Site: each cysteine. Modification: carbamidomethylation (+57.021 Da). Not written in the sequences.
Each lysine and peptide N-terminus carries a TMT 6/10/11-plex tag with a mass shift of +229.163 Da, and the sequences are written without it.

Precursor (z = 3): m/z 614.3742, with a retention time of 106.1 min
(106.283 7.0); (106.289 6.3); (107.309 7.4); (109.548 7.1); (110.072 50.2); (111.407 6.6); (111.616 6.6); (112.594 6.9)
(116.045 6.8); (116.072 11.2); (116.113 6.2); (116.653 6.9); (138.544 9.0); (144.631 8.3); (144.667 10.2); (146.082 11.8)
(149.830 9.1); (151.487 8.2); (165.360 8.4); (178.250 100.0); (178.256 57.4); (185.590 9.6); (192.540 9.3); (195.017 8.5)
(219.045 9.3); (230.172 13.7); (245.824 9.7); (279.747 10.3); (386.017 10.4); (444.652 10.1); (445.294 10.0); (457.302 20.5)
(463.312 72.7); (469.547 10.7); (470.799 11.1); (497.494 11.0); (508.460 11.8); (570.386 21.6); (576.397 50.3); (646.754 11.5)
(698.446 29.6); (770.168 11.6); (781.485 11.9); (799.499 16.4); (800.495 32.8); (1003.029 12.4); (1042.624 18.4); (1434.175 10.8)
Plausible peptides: {"NILQTLESHLSK": "near certain, 99%"}
Mods: only the fixed ones
Molecular formula: C76[13C]8H143N19[15N]2O24
Error: +10.0 ppm
Explained intensity: 41%
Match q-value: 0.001
Source protein: AAA ATPase (Dhaf_2042, B8FRU1)
Protein's organism: Desulfitobacterium hafniense
Order not shown by the fragments: N1-I2, L6-E7, S8-H9, S11-K12
Peak labels: imm H = 110.072; cleaved tag = 230.172; b2 = 457.302; y2 = 463.312; b3 = 570.386; y3 = 576.397; b4 = 698.446; b5-18 = 781.485; b5 = 799.499; y5 = 800.495; y7 = 1042.624

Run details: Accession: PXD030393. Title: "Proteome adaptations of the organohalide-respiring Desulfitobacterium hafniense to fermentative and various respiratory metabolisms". Sample origin: Desulfitobacterium hafniense DCB-2. Recorded for this sample: strain: DCB-2; material: cells; extract: OFF-Gel peptide fraction; fraction: 09. Peptides were generated by digestion with trypsin. Spectra were acquired by HCD fragmentation; the instrument was Orbitrap Fusion Lumos.